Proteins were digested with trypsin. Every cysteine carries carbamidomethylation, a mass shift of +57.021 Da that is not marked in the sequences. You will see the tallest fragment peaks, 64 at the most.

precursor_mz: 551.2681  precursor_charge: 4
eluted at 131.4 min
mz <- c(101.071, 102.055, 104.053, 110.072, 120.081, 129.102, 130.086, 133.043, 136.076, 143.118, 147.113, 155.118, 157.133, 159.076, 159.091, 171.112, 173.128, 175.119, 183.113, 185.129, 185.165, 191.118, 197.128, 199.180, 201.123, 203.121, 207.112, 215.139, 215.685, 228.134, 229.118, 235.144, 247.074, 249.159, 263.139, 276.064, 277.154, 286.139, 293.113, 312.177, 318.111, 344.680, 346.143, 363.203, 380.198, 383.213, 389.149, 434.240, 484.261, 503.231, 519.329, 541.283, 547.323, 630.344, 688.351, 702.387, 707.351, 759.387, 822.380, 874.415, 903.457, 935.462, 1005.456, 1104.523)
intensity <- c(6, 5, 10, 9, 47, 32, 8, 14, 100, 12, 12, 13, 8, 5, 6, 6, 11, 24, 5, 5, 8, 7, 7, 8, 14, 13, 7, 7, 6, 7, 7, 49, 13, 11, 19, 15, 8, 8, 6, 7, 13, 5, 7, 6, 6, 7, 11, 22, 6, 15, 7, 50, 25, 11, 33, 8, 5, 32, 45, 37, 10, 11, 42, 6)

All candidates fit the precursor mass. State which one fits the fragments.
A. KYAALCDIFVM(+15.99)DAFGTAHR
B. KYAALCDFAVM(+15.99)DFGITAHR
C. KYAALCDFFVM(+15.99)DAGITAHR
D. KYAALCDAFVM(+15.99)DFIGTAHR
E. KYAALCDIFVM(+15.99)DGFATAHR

A; KYAALCDIFVM(+15.99)DAFGTAHR. Ion matches (b and y): 16 for A, 9 for B, 9 for C, 10 for D and 13 for E.

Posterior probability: 99%
Peak assignments:
ion	m/z
immonium Y	136.076
y5	541.283
immonium F	120.081
b7	822.380
b18-H2O^2+	1005.456
y8	874.415
y6	688.351
y7	759.387
b5	547.323
y1	175.119
b4	434.240
int. CD	276.064
immonium C(cam)	133.043
int. DI-CO	201.123
b8	935.462
int. LCD	389.149
immonium M	104.053
immonium H	110.072
int. AL-CO	157.133
y2	312.177
y3	383.213
int. DI	229.118
a5	519.329
y4	484.261
y7^2+	380.198
b3	363.203
int. AL	185.129
y6^2+	344.680
b6	707.351
int. GT	159.076